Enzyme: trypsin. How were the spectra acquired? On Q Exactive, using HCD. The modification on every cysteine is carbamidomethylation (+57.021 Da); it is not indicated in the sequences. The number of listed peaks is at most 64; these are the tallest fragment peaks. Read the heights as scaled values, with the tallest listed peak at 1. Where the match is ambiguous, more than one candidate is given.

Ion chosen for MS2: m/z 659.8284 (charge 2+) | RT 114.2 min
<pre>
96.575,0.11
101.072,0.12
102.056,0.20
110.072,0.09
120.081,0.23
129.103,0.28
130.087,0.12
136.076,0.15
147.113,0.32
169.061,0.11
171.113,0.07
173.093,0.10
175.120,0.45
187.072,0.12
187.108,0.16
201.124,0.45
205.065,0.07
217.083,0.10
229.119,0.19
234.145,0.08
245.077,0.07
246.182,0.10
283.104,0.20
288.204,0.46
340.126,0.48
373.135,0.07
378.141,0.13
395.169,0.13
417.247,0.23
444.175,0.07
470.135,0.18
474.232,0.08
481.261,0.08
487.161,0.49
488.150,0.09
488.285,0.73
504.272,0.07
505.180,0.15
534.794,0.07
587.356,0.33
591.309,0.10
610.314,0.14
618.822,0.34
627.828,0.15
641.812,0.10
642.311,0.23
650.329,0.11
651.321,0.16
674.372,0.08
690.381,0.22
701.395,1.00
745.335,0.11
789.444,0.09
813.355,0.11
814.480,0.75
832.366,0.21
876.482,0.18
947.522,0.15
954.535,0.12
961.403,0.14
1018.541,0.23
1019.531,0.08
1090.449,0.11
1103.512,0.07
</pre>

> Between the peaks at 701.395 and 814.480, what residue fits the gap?
Gap: 113.085 | Match: leucine or isoleucine (L/I) | Residue mass: 113.084

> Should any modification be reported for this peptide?
Yes, it is modified: oxidation on M5.

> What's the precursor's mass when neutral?
1317.642 Da, where the mass equals 2 times (m/z − 1.00728).

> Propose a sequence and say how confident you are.
EGNGM[+15.9949]INVAELR
Probability correct: 99%

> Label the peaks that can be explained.
  701.395 y_6
  814.480 y_7
  488.285 y_4
  487.161 b_5-18
  340.126 b_4-18
  288.204 y_2
  175.120 y_1
  587.356 y_5
  417.247 y_3
  1018.541 y_9
  283.104 b_3-18
  102.056 a_1
  627.828 prec-64^2
  187.072 b_2
  954.535 y_9-64
  813.355 b_8-18
  169.061 b_2-18
  488.150 b_5-17
  481.261 y_8^2
  205.065 int GM[+15.9949]
  171.113 int VA

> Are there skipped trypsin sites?
Missed sites: 0.

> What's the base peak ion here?
The peak at m/z 701.395 is y_6: the last 6 residues (NVAELR), charge 1+.

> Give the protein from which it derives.
Myosin-2 essential light chain (mlc-5, Q9XVI9), residues 90 to 101.

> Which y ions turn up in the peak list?
y1, y2, y3, y4, y5, y6, y7, y8 and y9.